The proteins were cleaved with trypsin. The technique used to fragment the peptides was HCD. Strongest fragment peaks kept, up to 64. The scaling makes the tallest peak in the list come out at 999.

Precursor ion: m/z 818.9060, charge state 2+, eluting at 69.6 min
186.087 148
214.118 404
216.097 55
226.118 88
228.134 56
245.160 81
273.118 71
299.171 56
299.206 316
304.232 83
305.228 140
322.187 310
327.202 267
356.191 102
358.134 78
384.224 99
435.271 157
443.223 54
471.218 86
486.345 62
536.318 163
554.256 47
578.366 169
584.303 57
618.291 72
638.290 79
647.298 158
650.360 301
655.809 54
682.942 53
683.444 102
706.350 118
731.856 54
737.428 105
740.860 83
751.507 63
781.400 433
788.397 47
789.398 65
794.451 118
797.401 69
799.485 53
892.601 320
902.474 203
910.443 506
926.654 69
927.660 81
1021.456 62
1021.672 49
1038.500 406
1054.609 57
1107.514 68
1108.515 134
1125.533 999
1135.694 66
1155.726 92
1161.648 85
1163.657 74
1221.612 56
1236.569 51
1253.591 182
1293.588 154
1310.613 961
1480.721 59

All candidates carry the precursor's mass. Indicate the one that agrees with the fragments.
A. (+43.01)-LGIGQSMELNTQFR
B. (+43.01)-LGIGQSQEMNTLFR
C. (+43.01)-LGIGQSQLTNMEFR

Candidate B: (+43.01)-LGIGQSQEMNTLFR. Matches (b and y ions) = 11 for A, 16 for B and 12 for C.

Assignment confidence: almost certain
Marked peaks: 186.09 -> int GQ, 214.12 -> b2, 216.10 -> int QS, 228.13 -> int GIG, 273.12 -> int GQS, 299.17 -> int IGQ, 299.21 -> a3, 322.19 -> y2, 327.20 -> b3, 356.19 -> int GIGQ, 384.22 -> b4, 435.27 -> y3, 536.32 -> y4, 618.29 -> y10-H2O^2, 647.30 -> y11-NH3^2, 650.36 -> y5, 655.81 -> y11^2, 731.86 -> y13-H2O^2, 740.86 -> y13^2, 781.40 -> y6, 910.44 -> y7, 1038.50 -> y8, 1107.51 -> y9-H2O, 1108.52 -> y9-NH3, 1125.53 -> y9, 1236.57 -> y10-NH3, 1253.59 -> y10, 1293.59 -> y11-NH3, 1310.61 -> y11, 1480.72 -> y13